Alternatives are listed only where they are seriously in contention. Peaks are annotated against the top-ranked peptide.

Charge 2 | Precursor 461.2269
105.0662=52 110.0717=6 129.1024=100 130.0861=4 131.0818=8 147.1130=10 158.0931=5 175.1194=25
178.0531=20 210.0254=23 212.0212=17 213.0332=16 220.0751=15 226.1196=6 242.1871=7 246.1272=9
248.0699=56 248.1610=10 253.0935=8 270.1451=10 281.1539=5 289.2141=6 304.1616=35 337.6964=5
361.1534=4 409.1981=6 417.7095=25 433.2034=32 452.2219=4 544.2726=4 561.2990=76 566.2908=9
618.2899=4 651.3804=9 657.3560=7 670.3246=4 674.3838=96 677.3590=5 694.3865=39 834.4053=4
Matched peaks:
y(1)-NH3: 158.0931
y(1): 175.1194
a(2): 220.0751
b(2): 248.0699
y(4)++: 281.1539
y(2): 304.1616
y(5)++: 337.6964
b(3): 361.1534
y(6)-NH3++: 409.1981
y(6)++: 417.7095
precursor-H2O++: 452.2219
y(4)-NH3: 544.2726
y(4): 561.2990
b(5): 618.2899
y(5)-NH3: 657.3560
y(5): 674.3838
y(6): 834.4053
Top candidate: SC(cam)LEKER [90%]; else SC(cam)LKEER [10%]
These differ by one swap of neighbours.
Modifications: carbamidomethylation on C2 | Chemical formula: C36H64N12O14S | Precursor error: +0.7 ppm | Explained intensity: 48% | Backbone bonds with an ion: 5 of 6 | Measured neutral mass: 920.439 Da

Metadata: Protease used: trypsin. The instrument in this experiment was Q Exactive; ions were fragmented by HCD.